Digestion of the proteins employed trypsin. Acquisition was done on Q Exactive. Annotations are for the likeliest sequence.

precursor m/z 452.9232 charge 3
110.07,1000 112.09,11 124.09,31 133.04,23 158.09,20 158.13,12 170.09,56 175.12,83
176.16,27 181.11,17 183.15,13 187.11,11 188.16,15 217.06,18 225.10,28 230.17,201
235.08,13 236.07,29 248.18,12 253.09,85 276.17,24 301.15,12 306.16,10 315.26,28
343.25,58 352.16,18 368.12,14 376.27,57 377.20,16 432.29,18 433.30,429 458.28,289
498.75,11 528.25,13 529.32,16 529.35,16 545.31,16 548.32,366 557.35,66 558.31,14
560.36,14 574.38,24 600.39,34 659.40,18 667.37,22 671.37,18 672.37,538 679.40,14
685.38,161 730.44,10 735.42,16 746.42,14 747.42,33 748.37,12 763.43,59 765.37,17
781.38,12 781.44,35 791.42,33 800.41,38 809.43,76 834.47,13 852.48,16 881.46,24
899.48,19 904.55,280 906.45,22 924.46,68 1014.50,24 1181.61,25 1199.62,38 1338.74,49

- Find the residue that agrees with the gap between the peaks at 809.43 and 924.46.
  gap=115.03; residue=aspartate (D); residue mass=115.03

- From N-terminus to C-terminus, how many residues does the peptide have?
  8 amino acid residues.

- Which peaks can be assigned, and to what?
  376.27: y1 +K(+229.16); 433.30: y2 +G; 548.32: y3 +D; 685.38: y4 +H; 800.41: y5 +D; 899.48: y6 +V; 1014.50: y7 +D; 343.25: b1 +(+229.16)-I; 458.28: b2 +D; 557.35: b3 +V; 672.37: b4 +D; 809.43: b5 +H; 924.46: b6 +D; 667.37: y4-18; 881.46: y6-18; 498.75: y7-18^2; 791.42: b5-18; 906.45: b6-18; 315.26: a1; 529.35: a3; 781.44: a5; 225.10: internal DH-28; 253.09: internal DH; 352.16: internal VDH; 368.12: internal DHD; 110.07: immonium H; 230.17: whole tag

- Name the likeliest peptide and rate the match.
  (+229.16)-IDVDHDGK(+229.16), probability 99%

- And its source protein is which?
  Reticulocalbin-3 (NEMVEDRAFT_v1g174458, A7SUH8), residues 81 to 88.

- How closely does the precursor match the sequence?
  With a calculated m/z of 452.9223, the error comes to +2.0 ppm.

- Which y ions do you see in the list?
  y1, y2, y3, y4, y5, y6 and y7.